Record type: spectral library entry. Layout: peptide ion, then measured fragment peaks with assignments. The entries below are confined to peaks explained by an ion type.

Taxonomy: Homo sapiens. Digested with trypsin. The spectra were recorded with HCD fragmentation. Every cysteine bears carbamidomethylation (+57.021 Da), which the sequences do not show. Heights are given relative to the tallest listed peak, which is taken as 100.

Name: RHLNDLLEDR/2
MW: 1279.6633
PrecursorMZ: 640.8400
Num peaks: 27
110.071 13 imm. H
112.087 16 imm. R-NH3
157.108 34 y1-H2O
158.092 13 y1-NH3
175.119 99 y1
273.118 9 y2-NH3
277.140 16 b2-NH3
290.145 65 y2
318.663 8 b5^2
562.787 18 y9^2
619.293 20 b5-NH3
631.832 10 parent-H2O^2
632.325 100 parent-NH3^2
636.319 86 b5
645.355 74 y5
732.379 5 b6-NH3
749.402 16 b6
857.396 5 y7-NH3
862.488 16 b7
874.423 15 y7
963.536 19 a8
974.499 10 b8-NH3
987.509 30 y8
991.528 42 b8
1089.527 11 b9-NH3
1106.553 64 b9
1124.565 53 y9
P(correct): 0.99